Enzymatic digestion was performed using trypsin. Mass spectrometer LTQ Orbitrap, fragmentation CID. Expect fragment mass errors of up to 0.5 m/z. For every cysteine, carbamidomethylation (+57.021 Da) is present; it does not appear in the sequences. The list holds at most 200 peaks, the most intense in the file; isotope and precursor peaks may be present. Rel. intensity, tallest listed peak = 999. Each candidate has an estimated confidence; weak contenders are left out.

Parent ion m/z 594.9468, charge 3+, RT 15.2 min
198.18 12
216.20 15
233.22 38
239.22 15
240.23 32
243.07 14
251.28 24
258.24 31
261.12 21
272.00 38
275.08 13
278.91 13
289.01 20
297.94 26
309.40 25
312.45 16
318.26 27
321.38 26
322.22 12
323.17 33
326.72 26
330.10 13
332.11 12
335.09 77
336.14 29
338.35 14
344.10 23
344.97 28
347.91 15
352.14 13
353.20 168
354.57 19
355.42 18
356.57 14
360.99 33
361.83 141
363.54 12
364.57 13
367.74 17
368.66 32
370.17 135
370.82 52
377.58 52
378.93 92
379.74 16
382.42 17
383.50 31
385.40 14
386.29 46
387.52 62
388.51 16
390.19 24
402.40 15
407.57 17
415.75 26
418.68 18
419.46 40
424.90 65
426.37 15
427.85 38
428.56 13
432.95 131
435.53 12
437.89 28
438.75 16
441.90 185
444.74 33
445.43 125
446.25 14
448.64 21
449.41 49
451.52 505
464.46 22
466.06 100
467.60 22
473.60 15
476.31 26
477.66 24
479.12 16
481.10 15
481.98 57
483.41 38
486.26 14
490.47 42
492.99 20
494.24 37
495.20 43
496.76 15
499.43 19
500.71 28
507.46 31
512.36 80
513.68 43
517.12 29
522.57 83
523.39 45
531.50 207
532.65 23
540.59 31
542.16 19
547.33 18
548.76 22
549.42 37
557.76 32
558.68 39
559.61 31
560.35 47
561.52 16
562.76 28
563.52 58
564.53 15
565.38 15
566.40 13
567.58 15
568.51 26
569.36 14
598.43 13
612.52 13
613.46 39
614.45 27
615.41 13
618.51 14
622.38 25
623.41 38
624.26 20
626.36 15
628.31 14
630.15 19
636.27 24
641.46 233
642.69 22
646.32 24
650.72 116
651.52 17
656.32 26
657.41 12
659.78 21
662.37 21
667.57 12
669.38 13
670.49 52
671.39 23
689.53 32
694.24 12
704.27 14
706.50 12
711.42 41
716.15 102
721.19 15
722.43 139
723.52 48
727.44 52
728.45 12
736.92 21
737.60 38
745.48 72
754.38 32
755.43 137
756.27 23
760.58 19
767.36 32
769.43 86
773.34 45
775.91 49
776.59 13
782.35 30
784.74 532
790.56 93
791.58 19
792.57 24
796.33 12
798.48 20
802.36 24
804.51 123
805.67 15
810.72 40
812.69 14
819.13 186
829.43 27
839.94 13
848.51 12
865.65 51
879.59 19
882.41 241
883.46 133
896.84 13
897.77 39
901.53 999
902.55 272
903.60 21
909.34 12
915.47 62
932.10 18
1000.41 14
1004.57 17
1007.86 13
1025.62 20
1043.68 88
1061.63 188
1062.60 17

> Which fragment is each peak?
353.20  b3
361.83  b6²⁺
432.95  b7-H2O²⁺
441.90  b7²⁺
451.52  y7²⁺
512.36  y4
531.50  y8²⁺
623.41  y5-H2O
624.26  y5-H2O 13C
641.46  y5
716.15  y11²⁺
722.43  b6
723.52  b6 13C
769.43  b12²⁺
784.74  y12²⁺
804.51  y6
805.67  y6 13C
819.13  b13²⁺
882.41  b7
883.46  b7 13C
901.53  y7
902.55  y7 13C
1061.63  y8
1062.60  y8 13C

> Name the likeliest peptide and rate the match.
SQHLQQCPYEEHVK (confident, 99%)

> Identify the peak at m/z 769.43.
The peak at m/z 769.43 is b12²⁺: the first 12 residues (SQHLQQCPYEEH), charge 2+.

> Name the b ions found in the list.
b3, b6, b7, b12 and b13.